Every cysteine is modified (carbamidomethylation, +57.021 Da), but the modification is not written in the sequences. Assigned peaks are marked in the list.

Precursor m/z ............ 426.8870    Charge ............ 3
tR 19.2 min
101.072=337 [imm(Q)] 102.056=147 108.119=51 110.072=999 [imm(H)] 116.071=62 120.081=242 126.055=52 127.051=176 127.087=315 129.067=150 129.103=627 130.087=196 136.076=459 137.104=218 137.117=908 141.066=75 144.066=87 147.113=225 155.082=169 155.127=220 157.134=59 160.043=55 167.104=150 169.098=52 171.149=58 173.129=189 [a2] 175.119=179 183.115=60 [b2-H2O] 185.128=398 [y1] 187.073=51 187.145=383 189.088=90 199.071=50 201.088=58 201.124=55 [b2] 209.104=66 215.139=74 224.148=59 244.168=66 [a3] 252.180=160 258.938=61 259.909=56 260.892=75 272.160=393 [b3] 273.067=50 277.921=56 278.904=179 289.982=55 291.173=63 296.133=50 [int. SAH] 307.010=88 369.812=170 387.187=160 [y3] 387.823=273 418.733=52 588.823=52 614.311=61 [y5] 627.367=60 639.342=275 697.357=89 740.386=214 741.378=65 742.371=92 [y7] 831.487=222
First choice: ISAHQGAQVDSR[Label:13C(6)15N(4)] - 60%; something unlisted - 40%
Measured neutral mass: 1277.639 Da

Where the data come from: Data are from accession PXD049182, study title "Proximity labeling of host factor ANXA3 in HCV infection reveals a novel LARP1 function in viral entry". Recorded for this sample: organism: Homo sapiens; hepatitis C virus; strain: Huh7.5; material: cell lysate streptavidin pull-down; extract: biotinylated proteins, streptavidin enrichment, in-gel trypsin digest. Protease: trypsin. How were the spectra acquired? On Q Exactive, using HCD.